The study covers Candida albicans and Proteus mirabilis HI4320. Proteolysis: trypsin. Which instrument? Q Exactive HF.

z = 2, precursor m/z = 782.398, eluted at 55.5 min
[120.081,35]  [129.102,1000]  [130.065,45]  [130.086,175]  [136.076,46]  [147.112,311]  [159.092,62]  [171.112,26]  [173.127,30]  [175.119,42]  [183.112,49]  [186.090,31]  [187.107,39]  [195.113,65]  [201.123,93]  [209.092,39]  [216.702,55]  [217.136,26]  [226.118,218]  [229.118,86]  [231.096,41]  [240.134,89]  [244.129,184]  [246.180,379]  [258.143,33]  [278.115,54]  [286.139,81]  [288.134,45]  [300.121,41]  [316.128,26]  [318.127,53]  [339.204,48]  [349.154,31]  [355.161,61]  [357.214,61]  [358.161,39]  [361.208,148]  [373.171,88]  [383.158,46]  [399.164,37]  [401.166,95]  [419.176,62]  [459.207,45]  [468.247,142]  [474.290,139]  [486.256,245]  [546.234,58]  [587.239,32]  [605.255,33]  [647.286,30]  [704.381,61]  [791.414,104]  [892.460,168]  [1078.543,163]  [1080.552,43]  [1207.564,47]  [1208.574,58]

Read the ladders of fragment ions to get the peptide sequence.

Precursor at m/z 782.398 and 2+, hence neutral mass 1562.781 Da.

y series | from C-terminus | start H2O + H+ (19.018):
y1 147.112: +128.094 = K
y2 246.180: +99.068 = V
y3 361.208: +115.028 = D
y4 474.290: +113.082 = L/I
y6 704.381: +230.091 = possibly E + T, or M + V (order not shown)
y7 791.414: +87.033 = S
y8 892.460: +101.046 = T
y9 1078.543: +186.083 = W
Subtract the last y ion from the whole peptide (MH+): 485.25 = a gap (residues unknown)

b ladder, starting at 1.007 for a proton, read from the N-terminus:
b2 229.118: +228.111 = possibly D + L/I, or E + V, or M + P (order not shown)
b3 357.214: +128.096 = K
b4 486.256: +129.042 = E

Partial sequence: [228.111 Da]KEWTS[230.091 Da]LDVK. Any L could be I.

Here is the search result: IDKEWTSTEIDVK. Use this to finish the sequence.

- ID: calculated 228.111, observed 228.111
- TE: calculated 230.090, observed 230.091
Total: 1562.783 Da calculated, 1562.781 Da from the precursor.

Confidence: 99%
What each peak is:
147.112  y(1)
246.180  y(2)
361.208  y(3)
474.290  y(4)
704.381  y(6)
791.414  y(7)
892.460  y(8)
1078.543  y(9)
229.118  b(2)
357.214  b(3)
486.256  b(4)
129.102  y(1)-H2O
130.086  y(1)-NH3
339.204  b(3)-H2O
468.247  b(4)-H2O
201.123  a(2)
231.096  int. TE
240.134  int. KE-H2O
244.129  int. DK
258.143  int. KE
288.134  int. WT
300.121  int. STE-H2O
316.128  int. EW
318.127  int. STE
355.161  int. DKE-H2O
358.161  int. EID
373.171  int. DKE
419.176  int. TSTE
459.207  int. TEID
159.092  immonium W